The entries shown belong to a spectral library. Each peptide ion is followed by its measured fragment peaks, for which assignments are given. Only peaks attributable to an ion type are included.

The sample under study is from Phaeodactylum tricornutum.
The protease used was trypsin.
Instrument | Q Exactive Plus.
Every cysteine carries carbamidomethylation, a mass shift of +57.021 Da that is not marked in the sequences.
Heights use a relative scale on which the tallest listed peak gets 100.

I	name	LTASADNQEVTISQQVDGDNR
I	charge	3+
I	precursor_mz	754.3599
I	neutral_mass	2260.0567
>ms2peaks
576.234, 100 "y5"
289.160, 96 "y2"
461.207, 85 "y4"
675.301, 79 "y6"
1018.452, 79 "y9"
803.360, 49 "y7"
187.143, 42 "a2"
215.138, 35 "b2"
931.420, 33 "y8"
175.118, 32 "y1"
216.097, 29 "SQ internal"
197.127, 26 "b2-H2O"
1232.585, 22 "y11"
1112.517, 22 "b11-H2O"
914.392, 21 "y8-NH3"
1131.530, 19 "y10"
786.336, 19 "y7-NH3"
930.409, 18 "b9"
183.112, 16 "VT-H2O internal"
1001.430, 15 "y9-NH3"
268.164, 15 "b3-H2O"
201.123, 15 "VT internal"
344.155, 14 "SQQ internal"
272.124, 14 "VDG internal"
801.376, 13 "b8"
785.352, 12 "y7-H2O"
1331.650, 11 "y12"
912.397, 10 "b9-H2O"
159.075, 9 "AS internal"
1029.487, 9 "b10"
257.122, 8 "QQ internal"
240.097, 8 "QE-H2O internal"
784.340, 8 "b8-NH3"
457.201, 8 "y8-H2O²⁺"
258.106, 7 "QE internal"
158.092, 7 "y1-NH3"
1000.431, 7 "y9-H2O"
559.268, 7 "b6"
1011.460, 7 "b10-H2O"
673.304, 7 "b7"
243.106, 7 "NQ internal"
1114.502, 7 "y10-NH3"
1012.448, 6 "b10-NH3"
393.174, 6 "y7-H2O²⁺"
566.264, 6 "y10²⁺"
658.273, 6 "y6-NH3"
657.287, 6 "y6-H2O"
173.127, 6 "VT-CO internal"
229.115, 6 "EV internal"
558.216, 6 "y5-H2O"
173.090, 6 "TA internal"
355.194, 6 "b4-H2O"
//
Reliability: 0.99